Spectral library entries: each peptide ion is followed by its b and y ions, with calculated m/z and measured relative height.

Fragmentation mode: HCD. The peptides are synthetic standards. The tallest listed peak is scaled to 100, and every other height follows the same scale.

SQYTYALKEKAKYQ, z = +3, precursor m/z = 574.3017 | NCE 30
147.0764 Th, 15 [y1]; 216.0979 Th, 48 [b2]; 310.1397 Th, 10 [y2]; 379.1612 Th, 4 [b3]; 438.2347 Th, 2 [y3]; 447.7558 Th, 3 [y7(2+)]
504.2979 Th, 3 [y8(2+)]; 509.2718 Th, 4 [y4]; 539.8164 Th, 9 [y9(2+)]; 621.3481 Th, 22 [y10(2+)]; 637.3668 Th, 4 [y5]; 671.8719 Th, 37 [y11(2+)]
706.3826 Th, 1 [b12(2+)]; 753.4036 Th, 100 [y12(2+)]; 766.4094 Th, 6 [y6]; 817.4329 Th, 1 [y13(2+)]; 894.5043 Th, 5 [y7]; 1007.5884 Th, 3 [y8]
1078.6255 Th, 2 [y9]

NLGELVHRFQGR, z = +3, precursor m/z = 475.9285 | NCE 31
175.1190 Th, 1 [y1]; 228.1343 Th, 5 [b2]; 332.1879 Th, 1 [y5(2+)]; 400.7173 Th, 5 [y6(2+)]; 450.2516 Th, 10 [y7(2+)]; 506.7936 Th, 12 [y8(2+)]
571.3149 Th, 10 [y9(2+)]; 599.8256 Th, 100 [y10(2+)]; 656.3677 Th, 7 [y11(2+)]

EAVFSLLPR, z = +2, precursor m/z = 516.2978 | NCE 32
175.1190 Th, 7 [y1]; 201.0870 Th, 48 [b2]; 272.1717 Th, 28 [y2]; 300.1554 Th, 12 [b3]; 366.7238 Th, 4 [y6(2+)]; 385.2558 Th, 25 [y3]
498.3398 Th, 31 [y4]; 585.3719 Th, 91 [y5]; 732.4403 Th, 100 [y6]; 831.5087 Th, 23 [y7]; 902.5458 Th, 2 [y8]

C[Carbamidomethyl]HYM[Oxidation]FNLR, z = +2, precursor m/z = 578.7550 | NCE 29
175.1190 Th, 11 [y1]; 288.2030 Th, 3 [y2]; 298.0968 Th, 100 [b2]; 402.2459 Th, 5 [y3]; 461.1602 Th, 24 [b3]; 498.7396 Th, 44 [y7(2+)]
549.3143 Th, 19 [y4]; 608.1956 Th, 4 [b4]; 696.3497 Th, 22 [y5]; 755.2640 Th, 1 [b5]; 859.4131 Th, 72 [y6]; 869.3069 Th, 3 [b6]

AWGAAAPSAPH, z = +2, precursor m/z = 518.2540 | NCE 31
156.0768 Th, 100 [y1]; 253.1295 Th, 70 [y2]; 258.1237 Th, 49 [b2]; 290.1479 Th, 3 [y6(2+)]; 315.1452 Th, 38 [b3]; 324.1666 Th, 8 [y3]
386.1823 Th, 14 [b4]; 411.1987 Th, 5 [y4]; 457.2194 Th, 11 [b5]; 508.2514 Th, 79 [y5]; 528.2565 Th, 7 [b6]; 579.2885 Th, 31 [y6]
650.3256 Th, 27 [y7]; 721.3628 Th, 11 [y8]; 778.3842 Th, 74 [y9]